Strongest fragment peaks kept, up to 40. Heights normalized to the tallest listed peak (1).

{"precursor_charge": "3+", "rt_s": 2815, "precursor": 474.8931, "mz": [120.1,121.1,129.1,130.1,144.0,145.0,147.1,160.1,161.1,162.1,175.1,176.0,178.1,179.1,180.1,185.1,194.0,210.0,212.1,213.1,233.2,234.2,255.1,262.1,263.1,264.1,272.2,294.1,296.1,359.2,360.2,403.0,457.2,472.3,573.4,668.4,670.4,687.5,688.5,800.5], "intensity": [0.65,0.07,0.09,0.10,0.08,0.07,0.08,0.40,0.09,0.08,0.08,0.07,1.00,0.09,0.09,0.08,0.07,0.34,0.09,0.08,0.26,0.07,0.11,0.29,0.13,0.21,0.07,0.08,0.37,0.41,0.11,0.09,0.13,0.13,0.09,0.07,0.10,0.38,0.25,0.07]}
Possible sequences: {"DPNHFGPADLPDK": "99%"}
Mods: none; Theoretical neutral mass: 1421.6575 Da; Bonds covered: 6 of 12; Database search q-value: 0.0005; Neutral mass: 1421.657 Da; Residues the ladder does not order: D1-G6, P7-A8
Annotation:
147.1 → y1
262.1 → y2
359.2 → y3
180.1 → y3²⁺
472.3 → y4
294.1 → y5²⁺
668.4 → b6
129.1 → y1-H2O
130.1 → y1-NH3
185.1 → a2
120.1 → imm. F
360.2 → y3 13C

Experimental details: The proteins underwent trypsin digestion. Fragmentation type: HCD. Fragment m/z values are accurate only to about 0.5.